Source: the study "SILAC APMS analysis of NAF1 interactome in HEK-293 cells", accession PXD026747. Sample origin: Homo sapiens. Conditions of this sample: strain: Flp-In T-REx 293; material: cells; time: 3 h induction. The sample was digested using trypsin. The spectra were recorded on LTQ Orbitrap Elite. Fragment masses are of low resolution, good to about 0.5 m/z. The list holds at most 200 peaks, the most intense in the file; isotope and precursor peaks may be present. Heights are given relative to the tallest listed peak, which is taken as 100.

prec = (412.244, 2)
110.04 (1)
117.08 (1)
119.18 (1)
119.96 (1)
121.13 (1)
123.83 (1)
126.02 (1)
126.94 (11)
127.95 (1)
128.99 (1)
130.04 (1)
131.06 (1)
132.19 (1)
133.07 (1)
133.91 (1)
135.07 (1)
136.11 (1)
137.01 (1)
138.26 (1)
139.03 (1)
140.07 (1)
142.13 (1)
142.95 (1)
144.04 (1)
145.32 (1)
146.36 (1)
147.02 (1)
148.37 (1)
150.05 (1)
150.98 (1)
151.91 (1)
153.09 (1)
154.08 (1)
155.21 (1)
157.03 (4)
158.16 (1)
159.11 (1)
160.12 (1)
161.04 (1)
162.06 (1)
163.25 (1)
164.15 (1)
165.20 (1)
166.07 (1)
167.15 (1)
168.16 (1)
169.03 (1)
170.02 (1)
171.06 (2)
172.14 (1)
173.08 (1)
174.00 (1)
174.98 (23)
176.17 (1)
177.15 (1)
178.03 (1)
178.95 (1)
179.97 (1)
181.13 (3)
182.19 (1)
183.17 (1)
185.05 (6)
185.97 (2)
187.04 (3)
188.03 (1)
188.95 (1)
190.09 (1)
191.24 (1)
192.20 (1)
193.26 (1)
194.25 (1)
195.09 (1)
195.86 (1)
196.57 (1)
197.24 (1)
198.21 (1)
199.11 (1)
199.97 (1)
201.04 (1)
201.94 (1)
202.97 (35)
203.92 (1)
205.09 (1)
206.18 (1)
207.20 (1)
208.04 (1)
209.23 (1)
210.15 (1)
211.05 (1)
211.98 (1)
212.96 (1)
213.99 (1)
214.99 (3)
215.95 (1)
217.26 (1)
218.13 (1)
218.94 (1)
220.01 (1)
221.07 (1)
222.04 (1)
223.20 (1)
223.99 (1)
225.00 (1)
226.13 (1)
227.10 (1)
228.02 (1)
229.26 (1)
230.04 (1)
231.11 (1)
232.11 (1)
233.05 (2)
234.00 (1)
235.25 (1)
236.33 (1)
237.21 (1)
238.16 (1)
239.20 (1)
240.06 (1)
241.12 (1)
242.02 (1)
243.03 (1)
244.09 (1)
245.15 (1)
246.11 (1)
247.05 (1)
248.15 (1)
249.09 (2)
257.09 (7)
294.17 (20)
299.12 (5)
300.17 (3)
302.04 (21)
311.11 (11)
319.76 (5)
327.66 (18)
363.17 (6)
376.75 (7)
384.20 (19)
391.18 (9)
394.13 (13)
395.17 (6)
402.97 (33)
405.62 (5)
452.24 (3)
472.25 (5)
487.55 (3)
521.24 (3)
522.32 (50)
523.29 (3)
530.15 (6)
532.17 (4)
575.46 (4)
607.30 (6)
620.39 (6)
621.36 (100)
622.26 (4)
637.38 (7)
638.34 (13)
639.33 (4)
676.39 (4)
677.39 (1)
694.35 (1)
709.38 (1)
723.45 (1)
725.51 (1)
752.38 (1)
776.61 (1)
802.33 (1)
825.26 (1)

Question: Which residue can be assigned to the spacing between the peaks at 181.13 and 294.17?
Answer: The spacing comes out at 113.04. That corresponds to leucine or isoleucine (L/I), residue mass 113.08.

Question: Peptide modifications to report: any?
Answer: Yes, it carries a heavy SILAC label on R7.

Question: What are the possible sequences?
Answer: AMVLDLR[+6.0201] [0.98]

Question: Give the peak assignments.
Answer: 174.98 a2, 181.13 y1, 185.05 b2-18, 202.97 b2, 294.17 y2, 302.04 b3, 311.11 y5^2+, 376.75 y6^2+, 391.18 y3-18, 402.97 precursor-18^2+, 522.32 y4, 523.29 y4 iso1, 530.15 b5, 621.36 y5, 622.26 y5 iso1

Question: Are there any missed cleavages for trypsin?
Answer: No, none.

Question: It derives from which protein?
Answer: Proteasome activator complex subunit 2 (PSME2, Q9UL46), residues 204 to 210.